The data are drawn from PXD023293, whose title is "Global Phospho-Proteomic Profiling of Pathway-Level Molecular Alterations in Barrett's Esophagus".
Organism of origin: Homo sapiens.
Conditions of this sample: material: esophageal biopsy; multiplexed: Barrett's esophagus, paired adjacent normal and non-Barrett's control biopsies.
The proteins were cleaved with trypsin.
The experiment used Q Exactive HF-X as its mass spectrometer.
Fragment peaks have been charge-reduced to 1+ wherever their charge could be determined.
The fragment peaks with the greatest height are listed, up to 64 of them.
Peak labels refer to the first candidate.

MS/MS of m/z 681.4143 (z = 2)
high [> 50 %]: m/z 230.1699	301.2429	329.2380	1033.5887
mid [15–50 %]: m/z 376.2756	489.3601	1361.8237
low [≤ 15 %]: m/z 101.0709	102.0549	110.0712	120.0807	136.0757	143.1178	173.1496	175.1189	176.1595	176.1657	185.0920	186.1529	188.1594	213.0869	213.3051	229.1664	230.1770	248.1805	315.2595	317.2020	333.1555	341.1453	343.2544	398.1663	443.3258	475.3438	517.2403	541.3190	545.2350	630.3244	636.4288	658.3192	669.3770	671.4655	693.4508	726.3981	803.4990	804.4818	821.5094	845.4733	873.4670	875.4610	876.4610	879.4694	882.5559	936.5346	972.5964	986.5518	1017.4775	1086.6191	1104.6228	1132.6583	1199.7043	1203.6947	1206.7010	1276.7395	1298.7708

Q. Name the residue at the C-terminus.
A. Lysine, symbol K.

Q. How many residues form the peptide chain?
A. The peptide is 8 residues long.

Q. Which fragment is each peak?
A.
376.2756	y1 +K(tmt)
489.3601	y2 +I
636.4288	y3 +F
693.4508	y4 +G
821.5094	y5 +Q
936.5346	y6 +D
1033.5887	y7 +P
329.2380	b1 +(tmt)-V
541.3190	b3 +PD
669.3770	b4 +Q
726.3981	b5 +G
873.4670	b6 +F
986.5518	b7 +I
804.4818	y5-NH3
301.2429	a1
845.4733	a6
1361.8237	parent
185.0920	int(PD-CO)
213.0869	int(PD)
333.1555	int(QGF)
341.1453	int(PDQ)
398.1663	int(PDQG)
545.2350	int(PDQGF)
658.3192	int(PDQGFI)
101.0709	Q immonium
120.0807	F immonium
230.1699	whole tag

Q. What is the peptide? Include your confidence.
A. (tmt)-VPDQGFIK(tmt) [0.99]

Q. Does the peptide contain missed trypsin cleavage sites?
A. Zero.

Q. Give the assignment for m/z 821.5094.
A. The peak at m/z 821.5094 is assigned to y5, which represents the last 5 residues (QGFIK), charge 1+.

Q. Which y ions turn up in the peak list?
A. y1, y2, y3, y4, y5, y6 and y7.